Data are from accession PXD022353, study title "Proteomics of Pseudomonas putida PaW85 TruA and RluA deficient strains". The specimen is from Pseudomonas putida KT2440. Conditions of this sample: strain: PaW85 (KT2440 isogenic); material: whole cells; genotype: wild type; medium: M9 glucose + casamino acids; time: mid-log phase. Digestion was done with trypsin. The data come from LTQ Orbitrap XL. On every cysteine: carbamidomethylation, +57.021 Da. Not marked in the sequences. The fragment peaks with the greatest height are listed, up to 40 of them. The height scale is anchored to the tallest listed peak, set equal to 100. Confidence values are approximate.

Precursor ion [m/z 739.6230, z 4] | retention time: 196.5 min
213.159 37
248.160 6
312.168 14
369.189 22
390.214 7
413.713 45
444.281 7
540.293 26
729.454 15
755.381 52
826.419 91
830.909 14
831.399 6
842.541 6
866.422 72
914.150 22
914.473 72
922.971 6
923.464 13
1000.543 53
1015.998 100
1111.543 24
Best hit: HALAFTNAVGEIAEAEGHHPGLLTEWGK
Posterior probability: 0.90
Mods: none
Calculated monoisotopic mass: 2954.4675 Da
Precursor mass error: -1.6 ppm
Intensity explained: 74%
Measured neutral mass: 2954.463 Da
Assigned peaks:
m/z 312.168: b_6-H2O++
m/z 369.189: b_7-H2O++
m/z 390.214: y_3
m/z 413.713: b_8++
m/z 540.293: b_5
m/z 755.381: b_7
m/z 826.419: b_8
m/z 830.909: y_15++
m/z 866.422: y_16++
m/z 922.971: y_17++
m/z 1000.543: y_9
m/z 1015.998: y_19++
m/z 1111.543: b_11